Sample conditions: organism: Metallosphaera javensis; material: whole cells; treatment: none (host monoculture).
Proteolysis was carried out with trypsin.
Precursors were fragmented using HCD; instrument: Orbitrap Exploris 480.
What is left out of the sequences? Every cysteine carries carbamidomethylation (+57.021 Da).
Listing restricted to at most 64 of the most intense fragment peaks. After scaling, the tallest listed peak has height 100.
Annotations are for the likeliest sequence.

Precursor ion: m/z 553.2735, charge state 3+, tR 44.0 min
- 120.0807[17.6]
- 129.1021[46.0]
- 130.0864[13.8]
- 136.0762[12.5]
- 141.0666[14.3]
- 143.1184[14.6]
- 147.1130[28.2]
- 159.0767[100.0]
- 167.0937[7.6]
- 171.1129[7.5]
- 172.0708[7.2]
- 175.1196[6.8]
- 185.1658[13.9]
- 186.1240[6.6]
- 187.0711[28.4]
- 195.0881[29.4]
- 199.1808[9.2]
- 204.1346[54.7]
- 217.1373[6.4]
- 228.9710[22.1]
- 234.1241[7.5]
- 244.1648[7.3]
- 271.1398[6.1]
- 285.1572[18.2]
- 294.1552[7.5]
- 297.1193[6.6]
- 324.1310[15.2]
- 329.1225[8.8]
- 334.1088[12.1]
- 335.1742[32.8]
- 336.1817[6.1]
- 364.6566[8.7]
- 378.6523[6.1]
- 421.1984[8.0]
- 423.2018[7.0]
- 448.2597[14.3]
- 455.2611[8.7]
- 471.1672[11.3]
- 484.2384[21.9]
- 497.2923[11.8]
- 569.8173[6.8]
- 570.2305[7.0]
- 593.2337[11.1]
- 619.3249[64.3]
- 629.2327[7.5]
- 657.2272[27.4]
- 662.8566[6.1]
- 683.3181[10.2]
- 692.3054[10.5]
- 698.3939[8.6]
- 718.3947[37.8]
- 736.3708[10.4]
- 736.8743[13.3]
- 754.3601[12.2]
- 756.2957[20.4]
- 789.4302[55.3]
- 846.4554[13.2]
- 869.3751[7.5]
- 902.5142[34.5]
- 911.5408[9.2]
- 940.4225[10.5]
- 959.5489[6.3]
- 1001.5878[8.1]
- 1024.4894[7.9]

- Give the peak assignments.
  y1+ +K = 147.1130 | y2+ +G = 204.1346 | y3+ +M = 335.1742 | y4+ +L = 448.2597 | y6+ +GN = 619.3249 | y7+ +V = 718.3947 | y8+ +A = 789.4302 | y9+ +I = 902.5142 | y10+ +V = 1001.5878 | y11++ +H = 569.8173 | y13++ +EG = 662.8566 | y14++ +M[Oxidation] = 736.3708 | b2+ +DA = 187.0711 | b3+ +M[Oxidation] = 334.1088 | b6+ +EGH = 657.2272 | b6++ = 329.1225 | b7+ +V = 756.2957 | b7++ = 378.6523 | b8+ +I = 869.3751 | b9+ +A = 940.4225 | y1-H2O+ = 129.1021 | y1-NH3+ = 130.0864 | y2-H2O+ = 186.1240 | b6-CH4SO+ = 593.2337 | b7-CH4SO+ = 692.3054 | a2+ = 159.0767 | a6+ = 629.2327 | int AV-CO = 143.1184 | int GH-CO = 167.0937 | int AV = 171.1129 | int GN = 172.0708 | int GH = 195.0881 | int VGN = 271.1398 | int GNL = 285.1572 | int GHV = 294.1552 | int EGH = 324.1310 | int EGHV = 423.2018 | int M[Oxidation]EGH = 471.1672 | y14++ 13C = 736.8743

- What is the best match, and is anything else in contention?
  DAM[Oxidation]EGHVIAVGNLMGK - confident